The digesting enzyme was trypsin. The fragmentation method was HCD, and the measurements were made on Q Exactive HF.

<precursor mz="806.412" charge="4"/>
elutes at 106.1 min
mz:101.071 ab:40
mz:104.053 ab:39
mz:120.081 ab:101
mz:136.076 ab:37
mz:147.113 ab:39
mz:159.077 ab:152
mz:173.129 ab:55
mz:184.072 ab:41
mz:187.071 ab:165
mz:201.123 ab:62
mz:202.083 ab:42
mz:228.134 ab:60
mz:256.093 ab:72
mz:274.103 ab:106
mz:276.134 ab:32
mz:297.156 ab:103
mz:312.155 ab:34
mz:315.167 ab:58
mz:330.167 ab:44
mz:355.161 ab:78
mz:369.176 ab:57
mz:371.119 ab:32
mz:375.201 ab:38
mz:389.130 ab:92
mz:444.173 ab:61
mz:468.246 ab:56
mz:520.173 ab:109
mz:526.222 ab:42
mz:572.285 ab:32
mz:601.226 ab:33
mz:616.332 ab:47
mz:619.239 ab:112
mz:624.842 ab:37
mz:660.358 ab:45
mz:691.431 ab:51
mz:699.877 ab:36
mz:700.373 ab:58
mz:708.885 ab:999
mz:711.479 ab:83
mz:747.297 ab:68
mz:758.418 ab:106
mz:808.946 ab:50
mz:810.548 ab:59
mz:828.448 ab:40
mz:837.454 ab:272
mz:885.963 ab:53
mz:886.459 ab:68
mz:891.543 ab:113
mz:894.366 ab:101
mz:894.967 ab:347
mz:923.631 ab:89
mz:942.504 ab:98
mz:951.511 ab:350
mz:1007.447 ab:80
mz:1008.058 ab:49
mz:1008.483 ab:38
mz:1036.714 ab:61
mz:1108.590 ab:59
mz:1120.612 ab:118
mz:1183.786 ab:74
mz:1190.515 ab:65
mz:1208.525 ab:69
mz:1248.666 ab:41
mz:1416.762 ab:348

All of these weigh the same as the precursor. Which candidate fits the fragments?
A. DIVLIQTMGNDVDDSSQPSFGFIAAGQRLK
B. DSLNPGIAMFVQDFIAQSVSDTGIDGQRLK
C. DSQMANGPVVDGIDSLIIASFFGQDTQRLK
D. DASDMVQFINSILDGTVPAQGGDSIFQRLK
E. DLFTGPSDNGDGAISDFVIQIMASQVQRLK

Candidate D, DASDMVQFINSILDGTVPAQGGDSIFQRLK. Series b and y, matched ions: 1 for A, 1 for B, 1 for C, 25 for D and 1 for E.

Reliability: 99%
Peak labels:
y_13++ 708.885
y_18++ 951.511
y_13 1416.762
y_17++ 894.967
y_16++ 837.454
b_2 187.071
a_2 159.077
y_10 1120.612
y_7 891.543
b_6 619.239
b_5 520.173
b_3 274.103
y_14++ 758.418
int. PAQ 297.156
imm. F 120.081
b_8 894.366
y_18-H2O++ 942.504
b_4 389.130
b_9 1007.447
b_3-H2O 256.093
b_11 1208.525
b_7 747.297
y_17-NH3++ 886.459
b_11-H2O 1190.515
int. SI 201.123
int. VQ 228.134
y_21++ 1108.590
y_13-NH3++ 700.373
int. INS 315.167
int. SI-CO 173.129
y_17-H2O++ 885.963
y_5 691.431
y_15++ 808.946
y_19++ 1008.058
y_11-NH3++ 616.332
y_12++ 660.358
int. NS 202.083
y_11 1248.666
int. NS-H2O 184.072
imm. Q 101.071
y_16-H2O++ 828.448
imm. M 104.053
y_1 147.113
int. VQF 375.201
y_11++ 624.842
y_13-H2O++ 699.877
b_6-H2O 601.226
b_4-H2O 371.119
int. QF 276.134